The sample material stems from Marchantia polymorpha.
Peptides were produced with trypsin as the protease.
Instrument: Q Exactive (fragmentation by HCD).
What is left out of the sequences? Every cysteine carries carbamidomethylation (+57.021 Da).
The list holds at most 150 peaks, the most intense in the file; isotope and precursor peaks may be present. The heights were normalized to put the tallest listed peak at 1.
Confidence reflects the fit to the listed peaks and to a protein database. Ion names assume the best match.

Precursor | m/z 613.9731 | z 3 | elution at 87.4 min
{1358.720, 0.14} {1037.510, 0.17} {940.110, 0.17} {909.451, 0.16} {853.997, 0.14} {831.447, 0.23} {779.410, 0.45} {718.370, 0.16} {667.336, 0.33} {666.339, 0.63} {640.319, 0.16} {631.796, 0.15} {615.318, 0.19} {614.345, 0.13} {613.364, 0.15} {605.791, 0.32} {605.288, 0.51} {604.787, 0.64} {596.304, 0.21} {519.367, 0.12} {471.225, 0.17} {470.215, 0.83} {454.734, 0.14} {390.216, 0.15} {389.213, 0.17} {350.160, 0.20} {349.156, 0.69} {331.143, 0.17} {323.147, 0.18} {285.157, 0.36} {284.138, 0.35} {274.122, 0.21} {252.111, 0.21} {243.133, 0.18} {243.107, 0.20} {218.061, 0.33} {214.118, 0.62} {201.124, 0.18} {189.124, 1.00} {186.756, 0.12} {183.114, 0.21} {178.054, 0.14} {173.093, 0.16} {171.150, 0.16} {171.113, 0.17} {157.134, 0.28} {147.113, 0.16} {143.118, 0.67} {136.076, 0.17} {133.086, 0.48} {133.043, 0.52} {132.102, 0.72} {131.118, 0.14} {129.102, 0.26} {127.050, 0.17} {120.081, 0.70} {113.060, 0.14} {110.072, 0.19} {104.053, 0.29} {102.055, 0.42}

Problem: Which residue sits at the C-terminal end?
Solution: L/I (leucine or isoleucine).

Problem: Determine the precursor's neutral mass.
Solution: The expression (m/z − 1.00728) × 3 evaluates to 1838.897 Da.

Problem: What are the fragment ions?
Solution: y1 132.102 | y2 189.124 | y3 349.156 | b2 252.111 | b3 323.147 | b4 470.215 | b5(2+) 284.138 | b6 666.339 | b7 779.410 | b8(2+) 454.734 | b9 1037.510 | b11(2+) 604.787 | y2-H2O 171.113 | y3-H2O 331.143 | b12-NH3(2+) 631.796 | internal CG 218.061 | internal LE 243.133 | internal LC 274.122 | E immonium 102.055 | H immonium 110.072 | F immonium 120.081 | C(cam) immonium 133.043 | y3 13C 350.160 | b11(2+) 13C 605.288 | b11(2+) 13C2 605.791 | b6 13C 667.336

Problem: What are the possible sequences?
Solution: HNAFPVLEENGAVLCGL
Probability: 99%

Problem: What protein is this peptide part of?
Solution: Chloride channel protein (Mp_3g25240, A0AAF6B4L8), residues 646 to 662; number of other genes with the same peptide: 1.

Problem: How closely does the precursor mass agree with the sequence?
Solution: -0.6 ppm, based on a calculated m/z of 613.9734.